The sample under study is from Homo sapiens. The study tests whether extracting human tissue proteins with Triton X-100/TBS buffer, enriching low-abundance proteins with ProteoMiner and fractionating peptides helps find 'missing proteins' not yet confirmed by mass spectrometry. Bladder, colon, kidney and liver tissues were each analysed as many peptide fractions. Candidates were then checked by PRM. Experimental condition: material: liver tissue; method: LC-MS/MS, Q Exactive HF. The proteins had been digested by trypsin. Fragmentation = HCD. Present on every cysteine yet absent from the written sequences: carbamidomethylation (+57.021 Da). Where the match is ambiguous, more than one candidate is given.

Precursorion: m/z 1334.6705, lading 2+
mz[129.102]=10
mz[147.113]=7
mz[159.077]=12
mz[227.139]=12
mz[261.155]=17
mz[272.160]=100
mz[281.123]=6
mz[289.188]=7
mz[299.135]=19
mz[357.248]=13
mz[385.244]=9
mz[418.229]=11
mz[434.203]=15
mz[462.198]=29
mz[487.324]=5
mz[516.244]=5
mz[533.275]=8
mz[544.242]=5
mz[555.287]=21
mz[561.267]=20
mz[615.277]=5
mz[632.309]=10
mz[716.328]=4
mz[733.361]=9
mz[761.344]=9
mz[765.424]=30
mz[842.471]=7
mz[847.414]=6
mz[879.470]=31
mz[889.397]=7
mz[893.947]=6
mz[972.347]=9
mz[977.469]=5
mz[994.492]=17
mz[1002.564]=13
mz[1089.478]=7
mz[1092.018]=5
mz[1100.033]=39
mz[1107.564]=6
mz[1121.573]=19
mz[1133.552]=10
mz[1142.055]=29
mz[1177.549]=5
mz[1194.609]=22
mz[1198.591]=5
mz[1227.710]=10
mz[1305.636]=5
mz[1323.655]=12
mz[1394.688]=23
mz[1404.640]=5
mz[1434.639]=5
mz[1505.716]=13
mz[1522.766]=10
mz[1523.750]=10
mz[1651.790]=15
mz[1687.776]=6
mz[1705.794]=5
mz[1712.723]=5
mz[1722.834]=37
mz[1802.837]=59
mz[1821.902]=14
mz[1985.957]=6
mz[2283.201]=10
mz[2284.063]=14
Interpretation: TGLIPSNYVAEQAESIDNPLHEAAK at M+1
Match probability: 0.90
Molecular formula: C116H183N31O41
Monoisotopic mass: 2666.3188 Da
Intensity explained: 59%
Protein match: Osteoclast-stimulating factor 1 (OSTF1, Q92882)
Protein's organism: Homo sapiens
Measured neutral mass: 2667.326 Da (M+1 peak)
Residues whose order the peaks leave open: T1-G2, P5-Y8, S15-I16, P19-L20
Peak annotations: y1 = 147.113, y3 = 289.188, y4 = 418.229, y5 = 555.287, y7 = 765.424, y8 = 879.470, y9 = 994.492, y11 = 1194.609, y12 = 1323.655, y13 = 1394.688, y14 = 1522.766, y15 = 1651.790, y16 = 1722.834, y17 = 1821.902, y21^2 = 1142.055, y22^2 = 1198.591, b2 = 159.077, b3 = 272.160, b4 = 385.244, y1-18 = 129.102, y9-17 = 977.469, y12-18 = 1305.636, y14-17 = 1505.716, y16-17 = 1705.794, a4 = 357.248, internal-PSN-18 = 281.123, internal-PSN = 299.135, internal-PSNY = 462.198, internal-PSNYV = 561.267